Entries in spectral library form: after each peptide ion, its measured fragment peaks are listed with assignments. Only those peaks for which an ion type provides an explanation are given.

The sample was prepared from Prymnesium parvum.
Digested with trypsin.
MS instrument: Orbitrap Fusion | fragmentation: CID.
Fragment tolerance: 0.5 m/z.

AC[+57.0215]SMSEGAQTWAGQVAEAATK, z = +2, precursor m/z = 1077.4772
390.2 = 20 y4
590.2 = 19 y6
689.4 = 15 y7
874.6 = 100 y9
945.4 = 57 y10
1023.4 = 39 b10
1068.4 = 18 precursor-H2O++
1131.6 = 67 y11
1191.4 = 22 b11-H2O
1209.4 = 30 b11
1232.7 = 77 y12
1280.5 = 24 b12
1360.7 = 53 y13
1488.7 = 57 y15
1564.7 = 25 b15
1764.8 = 24 b17
Match confidence: very high, 99%

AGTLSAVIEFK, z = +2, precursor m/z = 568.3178
230.1 = 5 b3
294.2 = 16 y2
325.3 = 7 b4-H2O
343.1 = 5 b4
412.3 = 5 b5-H2O
423.2 = 16 y3
430.2 = 7 b5
495.3 = 9 y9-H2O++
501.2 = 4 b6
504.4 = 6 y9++
536.3 = 12 y4
559.3 = 100 precursor-H2O++
600.3 = 6 b7
635.4 = 10 y5
706.4 = 12 y6
713.4 = 7 b8
793.4 = 31 y7
794.4 = 15 y7 13C
842.5 = 6 b9
906.6 = 5 y8
Match confidence: very high, 99%

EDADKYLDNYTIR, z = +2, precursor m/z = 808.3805
413.3 = 10 b4-H2O
593.4 = 20 y9++
650.8 = 9 y10++
666.4 = 100 y5
667.4 = 21 y5 13C
686.7 = 35 y11++
704.3 = 17 b6-H2O
722.3 = 12 b6
744.4 = 19 y12++
781.4 = 36 y6
782.4 = 10 y6 13C
799.4 = 98 precursor-H2O++
894.5 = 42 y7
895.4 = 9 y7 13C
932.3 = 7 b8-H2O
950.4 = 52 b8
1047.6 = 8 b9-NH3
1057.6 = 70 y8
1058.5 = 23 y8 13C
1185.6 = 9 y9
Match confidence: very high, 99%